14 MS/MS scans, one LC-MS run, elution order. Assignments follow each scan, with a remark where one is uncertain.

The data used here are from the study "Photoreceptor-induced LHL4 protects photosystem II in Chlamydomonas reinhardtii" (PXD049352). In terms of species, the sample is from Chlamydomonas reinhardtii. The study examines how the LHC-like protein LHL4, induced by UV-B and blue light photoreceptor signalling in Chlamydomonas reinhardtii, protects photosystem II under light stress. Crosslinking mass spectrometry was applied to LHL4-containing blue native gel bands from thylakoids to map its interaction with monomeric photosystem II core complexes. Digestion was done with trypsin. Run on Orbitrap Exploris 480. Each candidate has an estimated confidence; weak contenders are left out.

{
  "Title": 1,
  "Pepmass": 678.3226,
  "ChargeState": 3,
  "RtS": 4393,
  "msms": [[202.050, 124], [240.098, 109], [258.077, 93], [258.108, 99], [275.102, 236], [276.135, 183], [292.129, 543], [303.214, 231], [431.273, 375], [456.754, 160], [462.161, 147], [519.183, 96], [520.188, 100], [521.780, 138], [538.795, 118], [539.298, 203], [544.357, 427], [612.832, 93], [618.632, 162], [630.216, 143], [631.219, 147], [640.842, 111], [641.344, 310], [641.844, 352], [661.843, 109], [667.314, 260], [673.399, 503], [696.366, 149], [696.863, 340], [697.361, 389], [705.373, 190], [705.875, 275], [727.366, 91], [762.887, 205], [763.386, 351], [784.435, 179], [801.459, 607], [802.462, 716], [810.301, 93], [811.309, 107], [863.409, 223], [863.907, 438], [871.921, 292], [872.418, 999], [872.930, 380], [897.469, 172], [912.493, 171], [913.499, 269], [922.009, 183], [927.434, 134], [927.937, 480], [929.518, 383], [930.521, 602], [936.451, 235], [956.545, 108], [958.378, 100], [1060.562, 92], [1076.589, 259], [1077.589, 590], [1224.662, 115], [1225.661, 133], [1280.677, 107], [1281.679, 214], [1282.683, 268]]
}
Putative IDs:
1. YQW[+31.9898]DQGFFQQEIQKR (high)
Error: +1.0 ppm
Protein's organism: Chlamydomonas reinhardtii
Identified fragments:
- y2, 303.214
- y3, 431.273
- y4, 544.357
- y5, 673.399
- y6, 801.459
- y7, 929.518
- y8, 1076.589
- y8^2+, 538.795
- y10, 1280.677
- y10^2+, 640.842
- b2, 292.129
- b6, 810.301
- y6-NH3, 784.435
- y7-NH3, 912.493
- y7-NH3^2+, 456.754
- b2-NH3, 275.102
- int. QW[+31.9898]D, 462.161
- int. W[+31.9898]DQG, 519.183

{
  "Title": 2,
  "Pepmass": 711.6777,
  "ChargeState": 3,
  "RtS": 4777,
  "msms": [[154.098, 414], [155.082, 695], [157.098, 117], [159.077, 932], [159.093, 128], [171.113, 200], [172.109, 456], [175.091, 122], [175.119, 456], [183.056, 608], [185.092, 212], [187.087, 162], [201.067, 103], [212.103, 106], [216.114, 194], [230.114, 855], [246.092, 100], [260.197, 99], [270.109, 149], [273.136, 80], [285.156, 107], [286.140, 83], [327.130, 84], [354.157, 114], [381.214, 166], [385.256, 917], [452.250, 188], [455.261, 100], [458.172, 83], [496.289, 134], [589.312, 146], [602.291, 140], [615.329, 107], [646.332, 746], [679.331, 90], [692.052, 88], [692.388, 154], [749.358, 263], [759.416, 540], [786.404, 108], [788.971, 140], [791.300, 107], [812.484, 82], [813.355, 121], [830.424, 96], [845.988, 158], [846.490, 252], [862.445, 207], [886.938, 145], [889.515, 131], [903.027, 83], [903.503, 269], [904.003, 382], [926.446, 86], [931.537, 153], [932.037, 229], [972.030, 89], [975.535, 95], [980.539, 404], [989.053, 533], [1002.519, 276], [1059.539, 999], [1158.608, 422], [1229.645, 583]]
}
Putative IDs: no reliable match

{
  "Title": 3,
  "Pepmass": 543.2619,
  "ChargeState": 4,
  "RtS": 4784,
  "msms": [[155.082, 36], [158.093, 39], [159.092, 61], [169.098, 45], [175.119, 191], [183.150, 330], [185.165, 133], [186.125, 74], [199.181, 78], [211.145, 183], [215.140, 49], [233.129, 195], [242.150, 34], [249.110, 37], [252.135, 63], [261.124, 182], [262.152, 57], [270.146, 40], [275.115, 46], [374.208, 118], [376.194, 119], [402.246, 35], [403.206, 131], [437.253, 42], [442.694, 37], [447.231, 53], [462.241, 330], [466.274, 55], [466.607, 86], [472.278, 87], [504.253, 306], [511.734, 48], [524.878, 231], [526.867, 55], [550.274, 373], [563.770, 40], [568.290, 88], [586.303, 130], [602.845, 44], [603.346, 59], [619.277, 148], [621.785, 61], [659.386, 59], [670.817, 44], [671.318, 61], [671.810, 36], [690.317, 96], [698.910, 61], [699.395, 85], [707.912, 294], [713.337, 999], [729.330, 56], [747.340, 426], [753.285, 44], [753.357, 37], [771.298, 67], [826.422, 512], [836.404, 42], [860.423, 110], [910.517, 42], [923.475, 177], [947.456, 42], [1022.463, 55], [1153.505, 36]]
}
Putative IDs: none found

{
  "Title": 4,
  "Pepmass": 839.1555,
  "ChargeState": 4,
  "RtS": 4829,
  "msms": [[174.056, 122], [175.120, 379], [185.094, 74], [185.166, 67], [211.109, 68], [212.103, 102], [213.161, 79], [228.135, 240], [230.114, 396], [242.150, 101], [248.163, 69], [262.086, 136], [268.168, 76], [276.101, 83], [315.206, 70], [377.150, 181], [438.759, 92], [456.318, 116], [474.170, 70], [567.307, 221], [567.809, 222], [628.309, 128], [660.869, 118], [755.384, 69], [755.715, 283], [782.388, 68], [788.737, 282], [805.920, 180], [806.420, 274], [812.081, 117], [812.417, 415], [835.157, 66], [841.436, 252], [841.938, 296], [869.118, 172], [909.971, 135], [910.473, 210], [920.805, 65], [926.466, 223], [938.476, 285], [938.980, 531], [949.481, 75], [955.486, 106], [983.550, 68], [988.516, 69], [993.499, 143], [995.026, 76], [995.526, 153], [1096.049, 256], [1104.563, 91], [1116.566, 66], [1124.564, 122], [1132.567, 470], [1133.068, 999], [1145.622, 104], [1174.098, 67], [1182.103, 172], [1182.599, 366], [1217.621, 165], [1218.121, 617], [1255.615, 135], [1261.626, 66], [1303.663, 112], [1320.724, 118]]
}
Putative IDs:
1. TGAM[+15.9949]NSGDGIAVGW[+31.9898]LGHASFKDQEGRELFVR (low)
Identified fragments:
- y1, 175.120
- y7^2+, 438.759
- y9^2+, 567.307
- y13^2+, 805.920
- y14^2+, 841.436
- y15^2+, 909.971
- y16^2+, 938.476
- y17^2+, 995.026
- y19^2+, 1132.567
- y19^3+, 755.384
- y20^2+, 1182.103
- y21^2+, 1217.621
- y21^3+, 812.081
- b3, 230.114
- b4, 377.150
- y8-NH3, 988.516
- y9-NH3, 1116.566
- b3-H2O, 212.103
- b5-NH3, 474.170
- int. AVG, 228.135
- int. GIA, 242.150
- int. GAM[+15.9949], 276.101
- y9^2+ M+1, 567.809
- y13^2+ M+1, 806.420
- y14^2+ M+1, 841.938
- y15^2+ M+1, 910.473
- y16^2+ M+1, 938.980
- y17^2+ M+1, 995.526
- y19^2+ M+1, 1133.068
- y20^2+ M+1, 1182.599

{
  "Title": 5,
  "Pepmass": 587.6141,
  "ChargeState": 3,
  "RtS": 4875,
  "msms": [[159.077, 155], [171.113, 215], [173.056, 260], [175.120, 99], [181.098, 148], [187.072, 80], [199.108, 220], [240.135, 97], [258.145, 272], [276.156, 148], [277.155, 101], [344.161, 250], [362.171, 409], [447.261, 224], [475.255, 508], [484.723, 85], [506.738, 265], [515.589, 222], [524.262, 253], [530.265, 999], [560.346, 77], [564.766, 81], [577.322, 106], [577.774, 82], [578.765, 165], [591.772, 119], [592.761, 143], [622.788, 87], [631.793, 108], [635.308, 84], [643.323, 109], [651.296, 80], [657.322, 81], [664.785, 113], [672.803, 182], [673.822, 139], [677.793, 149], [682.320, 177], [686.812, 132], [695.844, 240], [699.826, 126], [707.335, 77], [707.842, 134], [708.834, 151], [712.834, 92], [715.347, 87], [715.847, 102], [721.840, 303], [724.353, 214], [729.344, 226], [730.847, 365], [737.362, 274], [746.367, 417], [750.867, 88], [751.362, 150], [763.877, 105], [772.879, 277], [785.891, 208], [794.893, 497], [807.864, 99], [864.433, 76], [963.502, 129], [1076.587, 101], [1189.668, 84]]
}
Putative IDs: unassigned

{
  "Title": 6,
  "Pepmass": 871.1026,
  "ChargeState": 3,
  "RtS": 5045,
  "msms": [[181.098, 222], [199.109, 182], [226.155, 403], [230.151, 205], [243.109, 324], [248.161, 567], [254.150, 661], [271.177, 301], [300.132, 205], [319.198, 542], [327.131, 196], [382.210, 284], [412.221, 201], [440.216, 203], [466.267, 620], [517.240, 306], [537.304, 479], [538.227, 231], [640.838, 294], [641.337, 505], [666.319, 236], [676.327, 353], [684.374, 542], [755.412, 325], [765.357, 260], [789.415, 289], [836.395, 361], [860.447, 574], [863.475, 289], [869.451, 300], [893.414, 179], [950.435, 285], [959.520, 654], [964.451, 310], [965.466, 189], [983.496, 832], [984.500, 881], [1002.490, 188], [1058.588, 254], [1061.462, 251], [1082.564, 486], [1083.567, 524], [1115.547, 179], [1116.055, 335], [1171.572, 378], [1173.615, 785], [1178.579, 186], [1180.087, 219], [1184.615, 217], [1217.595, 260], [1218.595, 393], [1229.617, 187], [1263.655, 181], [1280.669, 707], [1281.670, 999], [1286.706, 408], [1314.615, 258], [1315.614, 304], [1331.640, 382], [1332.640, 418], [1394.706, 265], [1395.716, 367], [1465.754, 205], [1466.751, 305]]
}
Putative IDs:
1. GPVQNLDDH[+57.0215]LANPTVNNAFAFATK (low)
2. GPVQNLDD[+57.0215]HLANPTVNNAFAFATK (very low)
3. GPVQNLD[+57.0215]DHLANPTVNNAFAFATK (very low)
The doubt is over which residue is modified.
Identified fragments (top candidate):
- y2, 248.161
- y3, 319.198
- y4, 466.267
- y5, 537.304
- y6, 684.374
- y7, 755.412
- y8, 869.451
- y9, 983.496
- y10, 1082.564
- y12, 1280.669
- y12^2+, 640.838
- y13, 1394.706
- y14, 1465.754
- y20^2+, 1115.547
- b3, 254.150
- b4, 382.210
- b9^2+, 517.240
- b11, 1217.595
- b12, 1331.640
- b12^2+, 666.319
- y2-H2O, 230.151
- b12-NH3, 1314.615
- a3, 226.155
- int. PT-H2O, 181.098
- int. PT, 199.109
- int. QN, 243.109
- int. NNA, 300.132
- int. NPTV, 412.221
- int. LDDH[+57.0215], 538.227
- y9 M+1, 984.500
- y10 M+1, 1083.567
- y20^2+ M+1, 1116.055
- y12 M+1, 1281.670
- b12-NH3 M+1, 1315.614
- b12 M+1, 1332.640
- y13 M+1, 1395.716
- y14 M+1, 1466.751

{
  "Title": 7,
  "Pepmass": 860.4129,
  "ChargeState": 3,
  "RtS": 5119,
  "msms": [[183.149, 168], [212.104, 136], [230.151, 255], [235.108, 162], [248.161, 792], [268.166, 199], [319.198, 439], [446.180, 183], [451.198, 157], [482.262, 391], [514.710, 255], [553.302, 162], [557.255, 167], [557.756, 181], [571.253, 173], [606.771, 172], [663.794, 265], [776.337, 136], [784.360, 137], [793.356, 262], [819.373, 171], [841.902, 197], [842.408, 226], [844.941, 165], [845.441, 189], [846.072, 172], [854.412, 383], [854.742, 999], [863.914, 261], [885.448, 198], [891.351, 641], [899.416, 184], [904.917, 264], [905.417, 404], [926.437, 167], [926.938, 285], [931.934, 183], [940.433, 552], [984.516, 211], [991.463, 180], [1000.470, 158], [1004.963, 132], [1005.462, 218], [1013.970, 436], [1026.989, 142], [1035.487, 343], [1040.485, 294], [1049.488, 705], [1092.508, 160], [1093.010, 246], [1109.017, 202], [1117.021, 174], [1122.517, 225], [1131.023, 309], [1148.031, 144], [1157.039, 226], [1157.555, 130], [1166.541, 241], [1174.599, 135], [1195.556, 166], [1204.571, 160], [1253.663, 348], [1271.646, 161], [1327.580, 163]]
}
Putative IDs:
1. GPIQNLDDHLANPTAVNAFAYATK with a calcium ion in place of two protons (+37.947 Da) (unlocalised) (high)
Identified fragments:
- y2, 248.161
- y3, 319.198
- y4, 482.262
- y5, 553.302
- y8, 885.448
- y9, 984.516
- y12, 1253.663
- y16^2+, 844.941
- y19^2+, 1035.487
- y20^2+, 1092.508
- b3, 268.166
- b8, 891.351
- b9^2+, 514.710
- b10^2+, 571.253
- b11^2+, 606.771
- b12^2+, 663.794
- b17^2+, 904.917
- b18^2+, 940.433
- b19^2+, 1013.970
- b20^2+, 1049.488
- b21^2+, 1131.023
- b22^2+, 1166.541
- y2-H2O, 230.151
- y21-NH3^2+, 1148.031
- y22-NH3^2+, 1204.571
- b19-H2O^2+, 1004.963
- b19-NH3^2+, 1005.462
- b20-H2O^2+, 1040.485
- b21-NH3^2+, 1122.517
- p-H2O^3+, 854.412
- p-NH3^3+, 854.742
- int. NP, 212.104
- int. AY, 235.108
- y16^2+ M+1, 845.441
- b17^2+ M+1, 905.417
- y20^2+ M+1, 1093.010

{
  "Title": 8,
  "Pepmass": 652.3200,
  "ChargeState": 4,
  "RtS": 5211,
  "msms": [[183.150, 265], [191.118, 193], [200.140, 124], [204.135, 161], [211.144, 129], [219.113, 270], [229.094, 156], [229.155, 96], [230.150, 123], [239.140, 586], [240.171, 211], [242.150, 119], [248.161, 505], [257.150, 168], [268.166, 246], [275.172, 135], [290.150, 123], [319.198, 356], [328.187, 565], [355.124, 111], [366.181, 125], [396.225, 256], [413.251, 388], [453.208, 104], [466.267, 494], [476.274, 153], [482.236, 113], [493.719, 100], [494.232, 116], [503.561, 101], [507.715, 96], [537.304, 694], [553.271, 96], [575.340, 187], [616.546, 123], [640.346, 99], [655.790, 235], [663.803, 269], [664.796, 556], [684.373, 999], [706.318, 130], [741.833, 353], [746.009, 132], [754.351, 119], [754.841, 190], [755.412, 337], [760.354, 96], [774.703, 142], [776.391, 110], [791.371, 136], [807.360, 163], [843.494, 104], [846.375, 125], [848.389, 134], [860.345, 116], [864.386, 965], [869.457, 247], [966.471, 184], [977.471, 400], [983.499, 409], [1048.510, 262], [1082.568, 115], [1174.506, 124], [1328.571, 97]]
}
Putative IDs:
1. GPIQNLDDHLSNPTVNNAFAFATK + a sodium ion in place of a proton (+21.982 Da) (site open) (high)
Identified fragments:
- y2, 248.161
- y3, 319.198
- y4, 466.267
- y5, 537.304
- y6, 684.373
- y7, 755.412
- y8, 869.457
- y9, 983.499
- y10, 1082.568
- b3, 268.166
- b4, 396.225
- b7, 760.354
- b12^2+, 663.803
- y2-H2O, 230.150
- y9-NH3, 966.471
- b14-NH3^2+, 754.351
- a3, 240.171
- int. AFA, 290.150
- int. DHL, 366.181
- int. DHLS, 453.208

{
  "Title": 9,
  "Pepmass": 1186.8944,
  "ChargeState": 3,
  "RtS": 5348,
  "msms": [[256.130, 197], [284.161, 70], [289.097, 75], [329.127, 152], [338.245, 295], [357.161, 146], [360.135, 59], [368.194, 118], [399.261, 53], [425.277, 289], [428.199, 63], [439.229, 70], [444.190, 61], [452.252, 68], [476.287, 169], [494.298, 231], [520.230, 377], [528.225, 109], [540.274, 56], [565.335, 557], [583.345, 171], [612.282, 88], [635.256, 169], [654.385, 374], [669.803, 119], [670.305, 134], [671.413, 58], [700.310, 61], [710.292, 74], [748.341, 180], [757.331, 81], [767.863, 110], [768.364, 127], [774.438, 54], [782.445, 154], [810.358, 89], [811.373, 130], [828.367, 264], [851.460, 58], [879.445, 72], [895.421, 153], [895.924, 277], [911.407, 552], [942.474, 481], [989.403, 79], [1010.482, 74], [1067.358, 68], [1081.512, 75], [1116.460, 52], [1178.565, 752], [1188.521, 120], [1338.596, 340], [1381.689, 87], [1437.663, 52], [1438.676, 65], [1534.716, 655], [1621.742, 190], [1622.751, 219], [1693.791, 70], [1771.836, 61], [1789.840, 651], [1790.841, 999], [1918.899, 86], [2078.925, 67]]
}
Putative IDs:
1. [+26.0157]-VVLSSAAQC[+57.0215]PAAQATC[+57.0215]GAPASPVC[+57.0215]PAVYLDC[+57.0215]QGR (high)
Error: +2.5 ppm
Protein's organism: Chlamydomonas reinhardtii
Identified fragments:
- y4, 520.230
- y5, 635.256
- y6, 748.341
- y7, 911.407
- y8, 1010.482
- y9, 1081.512
- y10, 1178.565
- y11, 1338.596
- y11^2+, 669.803
- y12, 1437.663
- y13, 1534.716
- y13^2+, 767.863
- y14, 1621.742
- y14^2+, 811.373
- y16, 1789.840
- y16^2+, 895.421
- b3, 338.245
- b4, 425.277
- b6, 583.345
- b7, 654.385
- b8, 782.445
- b9, 942.474
- y16-H2O, 1771.836
- b5-H2O, 494.298
- b6-H2O, 565.335
- int. PAS, 256.130
- int. SPV, 284.161
- int. QC[+57.0215], 289.097
- int. C[+57.0215]PA, 329.127
- int. PVC[+57.0215], 357.161
- int. AQC[+57.0215], 360.135
- int. PAAQ, 368.194
- int. VC[+57.0215]PA, 428.199
- int. PAAQA, 439.229
- int. SPVC[+57.0215], 444.190
- int. PASPV, 452.252
- int. PASPVC[+57.0215], 612.282
- y11^2+ M+1, 670.305
- y13^2+ M+1, 768.364
- y16^2+ M+1, 895.924
- y12 M+1, 1438.676
- y14 M+1, 1622.751
- y16 M+1, 1790.841

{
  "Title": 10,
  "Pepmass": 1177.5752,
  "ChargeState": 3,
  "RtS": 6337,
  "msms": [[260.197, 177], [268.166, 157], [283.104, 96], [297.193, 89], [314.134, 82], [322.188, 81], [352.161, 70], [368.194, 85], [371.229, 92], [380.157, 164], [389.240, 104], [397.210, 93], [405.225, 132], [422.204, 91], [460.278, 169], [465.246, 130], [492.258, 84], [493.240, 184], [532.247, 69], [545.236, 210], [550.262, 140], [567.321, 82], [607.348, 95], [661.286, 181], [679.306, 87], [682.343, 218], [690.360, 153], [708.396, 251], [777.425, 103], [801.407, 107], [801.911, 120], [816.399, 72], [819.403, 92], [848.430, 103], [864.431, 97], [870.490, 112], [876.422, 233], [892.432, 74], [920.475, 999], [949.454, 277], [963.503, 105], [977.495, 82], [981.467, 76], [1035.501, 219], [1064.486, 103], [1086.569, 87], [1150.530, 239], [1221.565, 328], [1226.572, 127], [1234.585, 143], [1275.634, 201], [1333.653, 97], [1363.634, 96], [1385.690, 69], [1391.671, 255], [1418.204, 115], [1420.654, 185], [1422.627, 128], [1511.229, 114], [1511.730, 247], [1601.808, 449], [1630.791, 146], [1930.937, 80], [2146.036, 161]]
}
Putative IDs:
1. ANGGPLGEGLDPLH[+57.0215]PGGAFDPLGLADDPDTFAELK (low)
Identified fragments:
- y2, 260.197
- y3, 389.240
- y4, 460.278
- y5, 607.348
- y6, 708.396
- y8, 920.475
- y9, 1035.501
- y10, 1150.530
- y11, 1221.565
- y13, 1391.671
- y15, 1601.808
- y15^2+, 801.407
- y21, 2146.036
- y24^2+, 1275.634
- y27^2+, 1418.204
- y29^2+, 1511.229
- b11, 981.467
- b14, 1385.690
- y3-H2O, 371.229
- b4-NH3, 283.104
- b5-NH3, 380.157
- b6-H2O, 492.258
- b6-NH3, 493.240
- b7-NH3, 550.262
- b8-NH3, 679.306
- b10-H2O, 848.430
- int. GPL, 268.166
- int. PDT, 314.134
- int. PLGE, 397.210
- int. PLH[+57.0215], 405.225
- int. PGGAFD, 545.236
- int. PDTFAE, 661.286
- y15^2+ M+1, 801.911
- y29^2+ M+1, 1511.730

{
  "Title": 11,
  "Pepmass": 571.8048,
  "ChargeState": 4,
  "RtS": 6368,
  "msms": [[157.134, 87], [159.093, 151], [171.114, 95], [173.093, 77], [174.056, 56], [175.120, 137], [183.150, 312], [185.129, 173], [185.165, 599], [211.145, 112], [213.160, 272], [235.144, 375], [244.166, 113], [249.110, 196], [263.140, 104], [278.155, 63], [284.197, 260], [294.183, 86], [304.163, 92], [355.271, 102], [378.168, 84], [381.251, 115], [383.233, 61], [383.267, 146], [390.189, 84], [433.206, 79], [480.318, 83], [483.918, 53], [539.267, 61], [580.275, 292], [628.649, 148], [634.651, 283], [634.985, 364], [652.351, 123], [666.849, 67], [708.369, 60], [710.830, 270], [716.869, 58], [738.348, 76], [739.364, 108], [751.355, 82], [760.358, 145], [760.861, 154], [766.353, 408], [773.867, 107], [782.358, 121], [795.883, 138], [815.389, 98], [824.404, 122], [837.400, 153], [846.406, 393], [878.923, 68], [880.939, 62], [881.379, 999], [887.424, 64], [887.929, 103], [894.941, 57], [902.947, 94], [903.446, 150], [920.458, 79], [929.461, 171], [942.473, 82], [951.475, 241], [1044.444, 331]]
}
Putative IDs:
1. VLAVPLTAVSVQDTTVLNFMK, carrying a calcium ion in place of two protons (+37.947 Da) at an undetermined site (high)
Protein's organism: Chlamydomonas reinhardtii
Identified fragments:
- y2, 278.155
- y4, 539.267
- y5, 652.351
- y12^2+, 710.830
- y13^2+, 760.358
- y14^2+, 795.883
- y15^2+, 846.406
- y16^2+, 902.947
- y17^2+, 951.475
- b2, 213.160
- b3, 284.197
- b4, 383.267
- b5, 480.318
- y13-H2O^2+, 751.355
- y15-H2O^2+, 837.400
- y17-H2O^2+, 942.473
- a2, 185.165
- a4, 355.271
- int. LAVP, 381.251
- int. PLTA, 383.233
- y13^2+ M+1, 760.861
- y16^2+ M+1, 903.446

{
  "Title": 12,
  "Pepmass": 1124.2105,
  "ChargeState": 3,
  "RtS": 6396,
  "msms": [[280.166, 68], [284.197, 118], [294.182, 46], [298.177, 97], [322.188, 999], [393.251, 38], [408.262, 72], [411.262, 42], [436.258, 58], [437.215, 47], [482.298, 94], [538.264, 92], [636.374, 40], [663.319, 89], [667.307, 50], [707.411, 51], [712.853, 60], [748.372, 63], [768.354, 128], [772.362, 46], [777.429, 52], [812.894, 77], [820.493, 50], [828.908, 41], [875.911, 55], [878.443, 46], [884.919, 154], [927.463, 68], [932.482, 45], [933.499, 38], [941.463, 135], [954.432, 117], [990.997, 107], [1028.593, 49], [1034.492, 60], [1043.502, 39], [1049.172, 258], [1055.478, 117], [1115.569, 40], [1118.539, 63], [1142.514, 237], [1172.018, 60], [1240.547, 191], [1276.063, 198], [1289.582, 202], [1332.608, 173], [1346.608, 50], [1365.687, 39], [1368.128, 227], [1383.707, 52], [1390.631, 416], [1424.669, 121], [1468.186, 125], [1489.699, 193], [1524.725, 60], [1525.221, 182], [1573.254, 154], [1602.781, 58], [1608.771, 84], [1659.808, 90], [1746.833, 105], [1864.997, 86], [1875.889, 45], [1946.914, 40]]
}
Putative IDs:
1. GPAPLSLALAHC[+57.0215]DVAESGLVTFSTWTETDFR and a sodium ion in place of a proton (+21.982 Da), position not fixed by the fragments (high)
Protein's organism: Chlamydomonas reinhardtii
Identified fragments:
- y2, 322.188
- y3, 437.215
- y4, 538.264
- y5, 667.307
- y6, 768.354
- y7, 954.432
- y8, 1055.478
- y9, 1142.514
- y10, 1289.582
- y11, 1390.631
- y12, 1489.699
- y13, 1602.781
- y14, 1659.808
- y15, 1746.833
- y16, 1875.889
- y17, 1946.914
- y20^2+, 1172.018
- y21^2+, 1240.547
- y22^2+, 1276.063
- y23^2+, 1332.608
- y24^2+, 1368.128
- y26^2+, 1468.186
- y27^2+, 1524.725
- y28^2+, 1573.254
- y28^3+, 1049.172
- y29^2+, 1608.771
- b5, 436.258
- b7, 636.374
- b8, 707.411
- b9, 820.493
- b11, 1028.593
- b13^2+, 663.319
- b14^2+, 712.853
- b15^2+, 748.372
- b16^2+, 812.894
- b18^2+, 884.919
- b19^2+, 941.463
- b20^2+, 990.997
- b29^2+, 1525.221
- b18-H2O^2+, 875.911
- a5, 408.262
- p-NH3^3+, 1118.539
- int. PLS-H2O, 280.166
- int. PLS, 298.177
- int. PLSL, 411.262
- int. PLSLA, 482.298

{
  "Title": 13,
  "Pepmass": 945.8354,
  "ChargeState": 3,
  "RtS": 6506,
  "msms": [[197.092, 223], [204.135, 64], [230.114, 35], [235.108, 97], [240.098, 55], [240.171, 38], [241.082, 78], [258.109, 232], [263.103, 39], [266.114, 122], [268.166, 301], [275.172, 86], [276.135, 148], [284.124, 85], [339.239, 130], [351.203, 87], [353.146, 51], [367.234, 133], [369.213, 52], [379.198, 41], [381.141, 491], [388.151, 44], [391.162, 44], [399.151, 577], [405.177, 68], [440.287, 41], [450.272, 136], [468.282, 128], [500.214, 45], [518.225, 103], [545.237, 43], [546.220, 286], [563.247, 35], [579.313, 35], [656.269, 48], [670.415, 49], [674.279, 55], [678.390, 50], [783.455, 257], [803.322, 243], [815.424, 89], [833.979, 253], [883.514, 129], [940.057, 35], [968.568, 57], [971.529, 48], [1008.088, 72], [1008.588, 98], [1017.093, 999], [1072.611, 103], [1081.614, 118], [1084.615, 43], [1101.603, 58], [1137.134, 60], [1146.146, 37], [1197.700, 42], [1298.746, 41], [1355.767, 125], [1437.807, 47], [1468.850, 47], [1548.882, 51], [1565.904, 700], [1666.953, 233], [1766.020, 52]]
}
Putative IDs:
1. VN[-17.0265]SDFQEPGLVTPLGTLLRPLNSEAGK (moderate)
Identified fragments:
- y2, 204.135
- y3, 275.172
- y8, 815.424
- y9, 971.529
- y10, 1084.615
- y11, 1197.700
- y12, 1298.746
- y13, 1355.767
- y13^2+, 678.390
- y14, 1468.850
- y15, 1565.904
- y15^2+, 783.455
- y16, 1666.953
- y16^2+, 833.979
- y17, 1766.020
- y17^2+, 883.514
- y18^2+, 940.057
- y19^2+, 968.568
- y20^2+, 1017.093
- y21^2+, 1081.614
- b2, 197.092
- b3, 284.124
- b4, 399.151
- b5, 546.220
- b6, 674.279
- b7, 803.322
- y15-NH3, 1548.882
- y20-H2O^2+, 1008.088
- y20-NH3^2+, 1008.588
- y21-H2O^2+, 1072.611
- y22-NH3^2+, 1137.134
- b3-H2O, 266.114
- b4-H2O, 381.141
- b6-H2O, 656.269
- a5, 518.225
- int. QE-CO, 230.114
- int. DF-CO, 235.108
- int. QE-H2O, 240.098
- int. QE, 258.109
- int. DF, 263.103
- int. PGL, 268.166
- int. FQ, 276.135
- int. PGLV, 367.234
- int. TPLG, 369.213
- int. DFQ, 391.162
- int. FQE, 405.177
- int. PGLVT, 468.282

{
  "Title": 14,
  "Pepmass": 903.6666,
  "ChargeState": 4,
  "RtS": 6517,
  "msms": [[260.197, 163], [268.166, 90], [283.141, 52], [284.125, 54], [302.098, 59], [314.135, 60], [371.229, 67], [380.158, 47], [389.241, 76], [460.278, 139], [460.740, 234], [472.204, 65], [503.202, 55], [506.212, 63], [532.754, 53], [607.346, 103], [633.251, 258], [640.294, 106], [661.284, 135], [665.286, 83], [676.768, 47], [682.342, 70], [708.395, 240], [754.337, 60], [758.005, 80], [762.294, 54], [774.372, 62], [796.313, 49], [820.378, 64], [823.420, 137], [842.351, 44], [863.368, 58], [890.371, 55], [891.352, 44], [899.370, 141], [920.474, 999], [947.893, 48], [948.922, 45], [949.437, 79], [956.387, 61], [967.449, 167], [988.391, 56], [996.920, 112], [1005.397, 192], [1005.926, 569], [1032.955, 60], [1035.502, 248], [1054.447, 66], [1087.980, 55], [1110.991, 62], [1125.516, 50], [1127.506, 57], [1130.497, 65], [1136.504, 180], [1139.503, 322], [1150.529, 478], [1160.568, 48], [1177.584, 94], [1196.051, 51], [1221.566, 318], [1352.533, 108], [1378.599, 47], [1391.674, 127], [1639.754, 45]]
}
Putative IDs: none found